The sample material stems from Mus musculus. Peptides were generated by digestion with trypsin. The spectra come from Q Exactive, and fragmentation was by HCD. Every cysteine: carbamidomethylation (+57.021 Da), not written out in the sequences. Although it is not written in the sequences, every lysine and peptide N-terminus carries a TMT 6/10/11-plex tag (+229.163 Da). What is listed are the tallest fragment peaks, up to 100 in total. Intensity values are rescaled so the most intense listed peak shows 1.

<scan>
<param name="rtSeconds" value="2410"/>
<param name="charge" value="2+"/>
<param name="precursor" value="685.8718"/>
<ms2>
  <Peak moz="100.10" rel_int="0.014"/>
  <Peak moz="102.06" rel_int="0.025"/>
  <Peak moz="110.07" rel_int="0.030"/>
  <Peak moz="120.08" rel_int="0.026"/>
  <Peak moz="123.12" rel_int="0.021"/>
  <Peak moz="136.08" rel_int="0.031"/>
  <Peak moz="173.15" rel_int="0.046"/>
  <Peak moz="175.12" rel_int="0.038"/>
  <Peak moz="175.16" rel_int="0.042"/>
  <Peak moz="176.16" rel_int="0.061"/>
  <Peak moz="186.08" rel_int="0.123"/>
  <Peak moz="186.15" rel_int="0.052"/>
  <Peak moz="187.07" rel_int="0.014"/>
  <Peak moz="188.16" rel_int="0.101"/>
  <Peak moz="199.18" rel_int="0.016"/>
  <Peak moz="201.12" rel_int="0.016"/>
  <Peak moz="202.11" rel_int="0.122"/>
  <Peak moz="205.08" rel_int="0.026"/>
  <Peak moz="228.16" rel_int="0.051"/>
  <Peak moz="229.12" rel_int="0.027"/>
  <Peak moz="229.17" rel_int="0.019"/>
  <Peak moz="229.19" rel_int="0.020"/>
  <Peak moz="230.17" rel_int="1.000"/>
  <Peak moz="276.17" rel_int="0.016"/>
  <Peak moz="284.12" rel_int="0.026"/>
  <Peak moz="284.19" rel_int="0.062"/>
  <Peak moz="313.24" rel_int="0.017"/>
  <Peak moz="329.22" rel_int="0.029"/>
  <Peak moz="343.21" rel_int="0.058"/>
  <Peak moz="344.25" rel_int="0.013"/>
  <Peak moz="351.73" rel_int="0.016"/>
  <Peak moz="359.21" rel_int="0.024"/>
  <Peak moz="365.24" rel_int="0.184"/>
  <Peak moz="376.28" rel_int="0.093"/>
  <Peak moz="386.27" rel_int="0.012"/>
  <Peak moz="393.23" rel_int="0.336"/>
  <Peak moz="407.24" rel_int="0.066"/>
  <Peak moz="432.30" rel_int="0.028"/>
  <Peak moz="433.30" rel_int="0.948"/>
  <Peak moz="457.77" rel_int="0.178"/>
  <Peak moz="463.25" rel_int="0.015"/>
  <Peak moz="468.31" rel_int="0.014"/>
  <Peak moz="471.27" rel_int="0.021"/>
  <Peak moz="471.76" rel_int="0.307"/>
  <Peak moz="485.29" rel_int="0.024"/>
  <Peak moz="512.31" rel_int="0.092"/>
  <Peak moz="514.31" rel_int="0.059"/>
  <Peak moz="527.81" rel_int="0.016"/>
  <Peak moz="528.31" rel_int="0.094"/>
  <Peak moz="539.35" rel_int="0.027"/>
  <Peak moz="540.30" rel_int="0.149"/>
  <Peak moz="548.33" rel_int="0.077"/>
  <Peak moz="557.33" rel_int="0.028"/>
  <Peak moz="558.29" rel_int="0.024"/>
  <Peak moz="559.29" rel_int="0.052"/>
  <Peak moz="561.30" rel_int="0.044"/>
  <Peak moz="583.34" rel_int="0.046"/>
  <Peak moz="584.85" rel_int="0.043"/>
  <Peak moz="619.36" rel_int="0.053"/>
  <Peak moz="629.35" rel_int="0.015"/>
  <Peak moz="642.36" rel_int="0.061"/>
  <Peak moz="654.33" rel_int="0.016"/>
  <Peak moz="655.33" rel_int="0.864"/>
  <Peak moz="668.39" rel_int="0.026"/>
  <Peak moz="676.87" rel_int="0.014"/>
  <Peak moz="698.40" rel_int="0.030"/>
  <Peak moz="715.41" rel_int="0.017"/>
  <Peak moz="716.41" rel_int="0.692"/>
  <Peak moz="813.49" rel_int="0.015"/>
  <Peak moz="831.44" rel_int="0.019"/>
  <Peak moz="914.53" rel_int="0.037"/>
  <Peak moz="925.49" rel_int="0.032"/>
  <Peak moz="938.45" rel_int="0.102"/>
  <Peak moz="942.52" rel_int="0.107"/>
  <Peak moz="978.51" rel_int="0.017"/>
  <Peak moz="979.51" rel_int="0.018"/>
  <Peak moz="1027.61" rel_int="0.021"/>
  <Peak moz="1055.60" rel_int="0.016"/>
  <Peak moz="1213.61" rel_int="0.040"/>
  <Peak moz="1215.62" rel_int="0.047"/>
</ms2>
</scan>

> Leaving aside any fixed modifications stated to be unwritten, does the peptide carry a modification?
Yes. To report: deamidation on N6.

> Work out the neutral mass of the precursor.
From (m/z − 1.00728) × 2 we get 1369.729 Da.

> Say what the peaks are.
376.28 is y1, 433.30 is y2, 548.33 is y3, 619.36 is y4, 716.41 is y5, 831.44 is y6, 978.51 is y7, 393.23 is b1, 540.30 is b2, 655.33 is b3, 938.45 is b6, 365.24 is a1, 512.31 is a2, 676.87 is parent-H2O++, 187.07 is internal-AN[Deamidated], 284.12 is internal-DPA, 120.08 is imm(F), 136.08 is imm(Y), 230.17 is cleaved tag, 979.51 is y7 iso1

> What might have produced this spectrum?
#1 YFDPAN[Deamidated]GK	99%